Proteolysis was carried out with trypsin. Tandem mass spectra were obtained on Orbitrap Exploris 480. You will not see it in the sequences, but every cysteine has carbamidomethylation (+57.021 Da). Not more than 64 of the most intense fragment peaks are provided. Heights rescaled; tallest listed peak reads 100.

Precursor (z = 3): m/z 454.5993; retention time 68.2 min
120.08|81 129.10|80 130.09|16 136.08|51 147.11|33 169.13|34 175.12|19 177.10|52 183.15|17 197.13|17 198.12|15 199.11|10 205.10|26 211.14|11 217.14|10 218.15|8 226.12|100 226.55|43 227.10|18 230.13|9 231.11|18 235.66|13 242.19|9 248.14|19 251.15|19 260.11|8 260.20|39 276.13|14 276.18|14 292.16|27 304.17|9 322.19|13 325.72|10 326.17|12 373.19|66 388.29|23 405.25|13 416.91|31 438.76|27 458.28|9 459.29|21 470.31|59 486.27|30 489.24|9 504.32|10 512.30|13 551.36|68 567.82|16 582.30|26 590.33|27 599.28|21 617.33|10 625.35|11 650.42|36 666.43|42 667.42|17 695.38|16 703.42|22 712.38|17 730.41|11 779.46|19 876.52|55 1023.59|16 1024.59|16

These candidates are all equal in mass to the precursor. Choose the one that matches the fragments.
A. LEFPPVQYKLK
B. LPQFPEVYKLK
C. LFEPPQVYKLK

LPQFPEVYKLK, choice B. For the b and y ions, the match counts are 5 for A, 14 for B and 7 for C.

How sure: firm, 99%
Peak assignments:
120.08  immonium F
129.10  y1-18
130.09  y1-17
136.08  immonium Y
147.11  y1
183.15  a2
211.14  b2
242.19  y2-18
260.20  y2
276.18  y4(2+)
325.72  y5(2+)
326.17  PEV internal
373.19  PQF internal
388.29  y3
405.25  YKL internal
416.91  y10(3+)
438.76  y7(2+)
458.28  a4
486.27  b4
489.24  PEVY internal
504.32  VYKL internal
512.30  y8(2+)
551.36  y4
567.82  y9-17(2+)
599.28  PQFPE internal
617.33  PEVYK internal
650.42  y5
730.41  PEVYKL internal
779.46  y6
876.52  y7
1023.59  y8
1024.59  y8 13C
Likely also present: HLAPYLPVPVVR (3+), giving y1 175.12, b2 251.15, b3 322.19, y4 470.31, b5 582.30, y6 666.43, b6 695.38